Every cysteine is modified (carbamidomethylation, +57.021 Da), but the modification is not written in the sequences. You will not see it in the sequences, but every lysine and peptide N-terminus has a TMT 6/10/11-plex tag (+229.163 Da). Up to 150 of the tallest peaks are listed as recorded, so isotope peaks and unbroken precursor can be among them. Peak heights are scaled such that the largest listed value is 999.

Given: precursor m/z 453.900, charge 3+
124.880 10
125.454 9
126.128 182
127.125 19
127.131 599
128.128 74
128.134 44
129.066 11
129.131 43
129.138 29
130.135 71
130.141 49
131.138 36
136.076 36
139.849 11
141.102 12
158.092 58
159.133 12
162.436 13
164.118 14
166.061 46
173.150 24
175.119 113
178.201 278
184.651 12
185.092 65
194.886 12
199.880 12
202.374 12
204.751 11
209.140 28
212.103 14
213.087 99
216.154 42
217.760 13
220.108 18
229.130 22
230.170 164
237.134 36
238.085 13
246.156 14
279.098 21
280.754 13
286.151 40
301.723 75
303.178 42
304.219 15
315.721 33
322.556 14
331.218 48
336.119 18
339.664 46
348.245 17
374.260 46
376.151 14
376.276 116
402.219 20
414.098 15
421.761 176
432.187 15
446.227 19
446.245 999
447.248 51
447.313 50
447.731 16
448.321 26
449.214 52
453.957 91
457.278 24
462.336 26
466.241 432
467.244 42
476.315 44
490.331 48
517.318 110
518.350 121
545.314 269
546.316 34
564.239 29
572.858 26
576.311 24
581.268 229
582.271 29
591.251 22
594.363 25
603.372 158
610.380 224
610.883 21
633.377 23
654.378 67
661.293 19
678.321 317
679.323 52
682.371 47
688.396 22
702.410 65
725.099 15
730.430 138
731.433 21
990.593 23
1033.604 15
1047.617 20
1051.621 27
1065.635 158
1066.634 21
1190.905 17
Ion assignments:
mz,ion
126.128,reporter ion
127.125,reporter ion
127.131,reporter ion
128.128,reporter ion
128.134,reporter ion
129.066,internal-GA
129.131,reporter ion
129.138,reporter ion
130.135,reporter ion
130.141,reporter ion
131.138,reporter ion
136.076,Imm-Y
158.092,y1-NH3
175.119,y1
185.092,internal-PD-CO
209.140,internal-VH-CO
213.087,internal-PD
229.130,y2-NH3
230.170,intact tag
237.134,internal-VH
246.156,y2
279.098,internal-DY
286.151,y3-NH3
303.178,y3
331.218,b1
336.119,internal-DYG
339.664,y6++
376.151,internal-PDY
446.245,b2
447.248,b2 isotope
447.731,b6++
449.214,y4-NH3
466.241,y4
467.244,y4 isotope
517.318,a3
545.314,b3
546.316,b3 isotope
564.239,y5-NH3
581.268,y5
582.271,y5 isotope
654.378,a4
661.293,y6-NH3
678.321,y6
679.323,y6 isotope
682.371,b4
Proposed sequence: TDVHPDYGAR (almost certain, 99%)
Modified residues: only the fixed ones
Molecular formula: C56[13C]4H91N16[15N]O19
Theoretical neutral mass: 1358.6782 Da
Intensity explained: 64%
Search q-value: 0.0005
Neutral mass: 1358.678 Da
Cleavage: one end was not made by the enzyme
Order not fixed by the main ion series: none

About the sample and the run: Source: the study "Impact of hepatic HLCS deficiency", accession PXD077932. The biological source of the sample is Mus musculus. Conditions of this sample: run type: fraction series; material: liver; genotype: Hlcs floxed; time: 24 h fasted; tmt mix: eGFP-injected control and iCre-injected Hlcs liver knockout; fraction: 6. Proteolysis: trypsin. Fragmentation by HCD; spectra measured on Orbitrap Fusion Lumos.